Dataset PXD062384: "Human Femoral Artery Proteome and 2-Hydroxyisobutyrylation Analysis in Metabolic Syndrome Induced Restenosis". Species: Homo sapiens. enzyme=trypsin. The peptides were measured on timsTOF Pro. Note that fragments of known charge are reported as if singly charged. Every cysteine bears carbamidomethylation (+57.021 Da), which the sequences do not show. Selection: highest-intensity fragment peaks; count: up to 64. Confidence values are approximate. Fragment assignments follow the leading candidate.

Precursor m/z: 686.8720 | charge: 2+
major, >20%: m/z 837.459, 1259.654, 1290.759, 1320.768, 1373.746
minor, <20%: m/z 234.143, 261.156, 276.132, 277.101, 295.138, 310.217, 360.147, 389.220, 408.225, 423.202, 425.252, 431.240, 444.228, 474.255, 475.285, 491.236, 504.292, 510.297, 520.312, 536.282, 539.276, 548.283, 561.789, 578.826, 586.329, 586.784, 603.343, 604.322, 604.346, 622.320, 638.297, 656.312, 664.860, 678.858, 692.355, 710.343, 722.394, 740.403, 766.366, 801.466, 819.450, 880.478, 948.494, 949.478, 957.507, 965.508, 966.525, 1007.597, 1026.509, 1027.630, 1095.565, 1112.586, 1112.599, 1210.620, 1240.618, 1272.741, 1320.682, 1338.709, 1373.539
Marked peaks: y2 at 234.14, y5 at 475.29, y6 at 603.34, y7 at 740.40, y8 at 837.46, y9 at 965.51, y10 at 1112.59, y11 at 1259.65, b2 at 261.16, b3 at 408.23, b4 at 536.28, b9 at 1026.51, y7-H2O at 722.39, y8-H2O at 819.45, y9-NH3 at 948.49, y9-H2O^2+ at 474.26, y10-NH3 at 1095.57, y10-NH3^2+ at 548.28, b10-NH3^2+ at 561.79, int. FQ at 276.13, int. FFQ at 423.20, int. QPHQ at 491.24
ID: LFFQPHQAGLSK
Match probability: 99%
Elemental formula: C65H97N17O16
Calculated monoisotopic mass: 1371.7299 Da
Share of listed intensity explained: 46%
Protein: Ubiquitin-like modifier-activating enzyme 5 (UBA5, Q9GZZ9)
Protein positions: 116-127
Taxon: Homo sapiens
Observed mass: 1371.729 Da
Order not shown by the fragments: A8-G9, S11-K12